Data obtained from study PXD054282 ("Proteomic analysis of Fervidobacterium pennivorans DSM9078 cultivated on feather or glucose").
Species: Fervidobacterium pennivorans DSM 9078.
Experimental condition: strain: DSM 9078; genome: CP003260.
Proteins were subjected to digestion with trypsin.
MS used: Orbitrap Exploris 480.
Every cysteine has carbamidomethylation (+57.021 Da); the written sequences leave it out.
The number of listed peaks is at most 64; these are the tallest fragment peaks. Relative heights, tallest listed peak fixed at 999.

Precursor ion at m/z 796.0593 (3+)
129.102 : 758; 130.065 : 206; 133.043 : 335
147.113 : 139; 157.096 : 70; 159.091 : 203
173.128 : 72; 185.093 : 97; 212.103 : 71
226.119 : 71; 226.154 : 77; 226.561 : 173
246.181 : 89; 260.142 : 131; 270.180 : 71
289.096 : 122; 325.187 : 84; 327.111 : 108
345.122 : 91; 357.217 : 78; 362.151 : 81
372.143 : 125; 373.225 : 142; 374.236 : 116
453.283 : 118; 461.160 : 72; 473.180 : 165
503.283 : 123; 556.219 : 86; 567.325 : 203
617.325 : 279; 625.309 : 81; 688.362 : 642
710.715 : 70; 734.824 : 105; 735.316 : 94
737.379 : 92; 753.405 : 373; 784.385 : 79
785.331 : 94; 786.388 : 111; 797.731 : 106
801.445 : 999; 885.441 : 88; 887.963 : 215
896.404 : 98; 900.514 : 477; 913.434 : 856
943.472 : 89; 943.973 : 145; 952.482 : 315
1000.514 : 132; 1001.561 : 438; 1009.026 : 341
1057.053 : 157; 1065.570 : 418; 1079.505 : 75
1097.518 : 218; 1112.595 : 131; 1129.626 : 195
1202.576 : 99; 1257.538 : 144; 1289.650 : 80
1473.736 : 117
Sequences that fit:
1. KPGAVNWCPSCQTVLANEQVK (confident, 99%)
PTMs: only the fixed ones | Matched intensity: 70% | Backbone bonds with an ion: 16 of 20 | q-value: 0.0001 | Source protein: Leucine--tRNA ligase (leuS, H9U9L7) | Protein's organism: Fervidobacterium pennivorans | Measured neutral mass: 2385.156 Da
Annotation: [(147.113, "y1"), (246.181, "y2"), (374.236, "y3"), (503.283, "y4"), (617.325, "y5"), (688.362, "y6"), (801.445, "y7"), (900.514, "y8"), (1001.561, "y9"), (1129.626, "y10"), (1289.650, "y11"), (1473.736, "y13"), (737.379, "y13 2+"), (226.154, "b2"), (453.283, "b5"), (567.325, "b6"), (753.405, "b7"), (913.434, "b8"), (1097.518, "b10"), (129.102, "y1-H2O"), (357.217, "y3-NH3"), (1112.595, "y10-NH3"), (896.404, "b8-NH3"), (1079.505, "b10-H2O"), (734.824, "b13-H2O 2+"), (735.316, "b13-NH3 2+"), (885.441, "a8"), (157.096, "PS-CO internal"), (185.093, "PS internal"), (226.119, "PGA internal"), (289.096, "CQ internal"), (325.187, "PGAV internal"), (327.111, "CPS-H2O internal"), (345.122, "CPS internal"), (461.160, "NWC internal"), (473.180, "PSCQ internal"), (625.309, "PGAVNW internal"), (133.043, "immonium C(cam)"), (159.091, "immonium W")]